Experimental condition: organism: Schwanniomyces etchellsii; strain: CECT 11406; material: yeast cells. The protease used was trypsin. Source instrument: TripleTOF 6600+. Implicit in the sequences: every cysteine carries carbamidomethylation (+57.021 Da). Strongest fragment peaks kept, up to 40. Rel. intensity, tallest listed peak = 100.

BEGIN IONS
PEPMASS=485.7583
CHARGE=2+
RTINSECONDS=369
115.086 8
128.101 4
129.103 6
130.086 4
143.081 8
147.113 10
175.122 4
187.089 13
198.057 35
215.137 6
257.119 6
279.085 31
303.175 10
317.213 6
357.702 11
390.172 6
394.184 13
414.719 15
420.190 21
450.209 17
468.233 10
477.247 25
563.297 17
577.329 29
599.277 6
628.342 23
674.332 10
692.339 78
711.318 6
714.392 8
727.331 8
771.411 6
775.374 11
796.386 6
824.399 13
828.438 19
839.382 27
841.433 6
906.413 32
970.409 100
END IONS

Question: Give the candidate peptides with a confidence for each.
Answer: AANHPYGIK
Match confidence: 99%

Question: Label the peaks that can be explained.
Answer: 115.086 a(2), 129.103 y(1)-H2O, 130.086 y(1)-NH3, 143.081 b(2), 147.113 y(1), 317.213 y(3), 357.702 y(6)^2+, 394.184 b(4), 414.719 y(7)^2+, 477.247 prec-NH3^2+, 577.329 y(5), 711.318 b(7), 714.392 y(6), 824.399 b(8), 828.438 y(7)